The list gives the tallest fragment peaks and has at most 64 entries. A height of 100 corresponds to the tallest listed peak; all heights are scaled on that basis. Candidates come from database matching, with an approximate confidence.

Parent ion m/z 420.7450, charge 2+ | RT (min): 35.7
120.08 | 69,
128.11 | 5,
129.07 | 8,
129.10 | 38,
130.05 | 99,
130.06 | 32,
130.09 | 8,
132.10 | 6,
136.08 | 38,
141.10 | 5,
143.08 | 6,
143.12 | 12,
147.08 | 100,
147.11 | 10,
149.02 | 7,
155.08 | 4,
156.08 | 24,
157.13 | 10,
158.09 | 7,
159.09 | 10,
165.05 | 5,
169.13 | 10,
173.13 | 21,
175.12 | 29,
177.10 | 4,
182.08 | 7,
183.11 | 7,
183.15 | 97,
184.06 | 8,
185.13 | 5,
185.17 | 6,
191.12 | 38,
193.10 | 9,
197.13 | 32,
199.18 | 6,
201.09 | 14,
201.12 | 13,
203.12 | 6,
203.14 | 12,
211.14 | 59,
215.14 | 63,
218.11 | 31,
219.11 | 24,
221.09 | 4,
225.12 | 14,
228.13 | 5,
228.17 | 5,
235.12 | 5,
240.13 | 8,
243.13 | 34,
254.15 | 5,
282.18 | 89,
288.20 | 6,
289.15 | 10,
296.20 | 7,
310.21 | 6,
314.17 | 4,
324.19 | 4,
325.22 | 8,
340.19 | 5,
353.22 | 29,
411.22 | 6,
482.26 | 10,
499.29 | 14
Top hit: ELVPIAAQ, probability 95%
Formula: C38H65N9O12
Share of listed intensity explained: 41%
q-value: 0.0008
Taxon: Mus musculus
Measured neutral mass: 839.475 Da
Peptide ends: one end was not made by the enzyme
Residues the ladder does not order: E1-L2, P4-I5
Fragment assignments:
ion	m/z
y1-H2O	129.07
y1-NH3	130.05
y1	147.08
y2-NH3	201.09
a2	215.14
y2	218.11
b2-H2O	225.12
b2	243.13
internal-PIA	282.18
y3	289.15
internal-LVP	310.21
b3-H2O	324.19
internal-PIAA	353.22
y5-NH3	482.26
y5	499.29

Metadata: Species of origin: Mus musculus. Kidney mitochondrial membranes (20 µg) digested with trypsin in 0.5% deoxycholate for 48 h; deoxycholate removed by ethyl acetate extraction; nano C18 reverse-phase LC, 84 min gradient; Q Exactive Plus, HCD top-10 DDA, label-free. Recorded for this sample: material: kidney mitochondrial membranes; genotype: Ndufs4 knockout (-/-); health: Leigh syndrome model; time: age 4-5 weeks. Proteins were subjected to digestion with trypsin. Fragmentation by HCD.